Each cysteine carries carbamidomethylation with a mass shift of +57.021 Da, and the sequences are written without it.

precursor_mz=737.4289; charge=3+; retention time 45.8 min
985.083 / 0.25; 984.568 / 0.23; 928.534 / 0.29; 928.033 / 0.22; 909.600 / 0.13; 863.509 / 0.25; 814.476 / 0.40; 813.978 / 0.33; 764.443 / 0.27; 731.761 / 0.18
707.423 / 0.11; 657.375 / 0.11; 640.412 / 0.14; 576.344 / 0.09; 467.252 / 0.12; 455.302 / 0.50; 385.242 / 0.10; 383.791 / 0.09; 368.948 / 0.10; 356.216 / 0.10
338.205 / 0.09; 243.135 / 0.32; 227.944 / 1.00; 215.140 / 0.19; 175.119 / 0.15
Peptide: ELLEVVNKNFDLRPGVIVR (0.99)
Modifications: none
Formula: C100H168N28O28
Theoretical neutral mass: 2209.2583 Da
Explained intensity: 70%
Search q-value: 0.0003
Ion assignments: 175.119 y1+, 640.412 y6+, 909.600 y8+, 455.302 y8++, 707.423 y12++, 764.443 y13++, 813.978 y14++, 863.509 y15++, 928.033 y16++, 984.568 y17++, 243.135 b2+, 356.216 b3+, 338.205 b3-H2O+, 467.252 b4-H2O+, 215.140 a2+, 731.761 precursor-NH3+++, 814.476 y14++ M+1, 928.534 y16++ M+1

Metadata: The study covers Mus musculus and Heterocephalus glaber. Sample details: extract: in-gel tryptic digest. Proteins were digested with trypsin. Instrument and fragmentation method: Orbitrap Exploris 480, HCD.